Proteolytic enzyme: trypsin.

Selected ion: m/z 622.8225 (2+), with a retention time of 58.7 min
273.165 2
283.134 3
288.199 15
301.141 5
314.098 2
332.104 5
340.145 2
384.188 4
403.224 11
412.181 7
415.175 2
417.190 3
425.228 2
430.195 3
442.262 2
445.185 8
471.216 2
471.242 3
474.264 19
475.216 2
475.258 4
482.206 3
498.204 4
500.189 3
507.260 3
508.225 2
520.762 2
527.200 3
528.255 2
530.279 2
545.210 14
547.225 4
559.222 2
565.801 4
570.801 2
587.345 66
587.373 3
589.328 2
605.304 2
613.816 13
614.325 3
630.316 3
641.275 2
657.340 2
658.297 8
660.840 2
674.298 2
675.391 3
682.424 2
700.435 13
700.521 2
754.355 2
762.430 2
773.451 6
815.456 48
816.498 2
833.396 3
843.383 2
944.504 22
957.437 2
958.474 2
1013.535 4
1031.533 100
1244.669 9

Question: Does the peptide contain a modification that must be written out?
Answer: Yes. On the peptide: carbamidomethylation on the N-terminus.

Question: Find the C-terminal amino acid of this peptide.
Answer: R = arginine.

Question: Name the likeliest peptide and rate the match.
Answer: (+57.02)-GVSEDILADLR (fairly confident)

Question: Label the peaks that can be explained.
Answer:
283.134  b3-18
288.199  y2
314.098  internal-SED-18
332.104  internal-SED
403.224  y3
412.181  b4-18
430.195  b4
471.242  internal-EDIL
474.264  y4
507.260  y9-18^2
527.200  b5-18
545.210  b5
565.801  y10^2
587.345  y5
613.816  prec-18^2
614.325  prec-17^2
658.297  b6
682.424  y6-18
700.435  y6
815.456  y7
944.504  y8
957.437  b9
1013.535  y9-18
1031.533  y9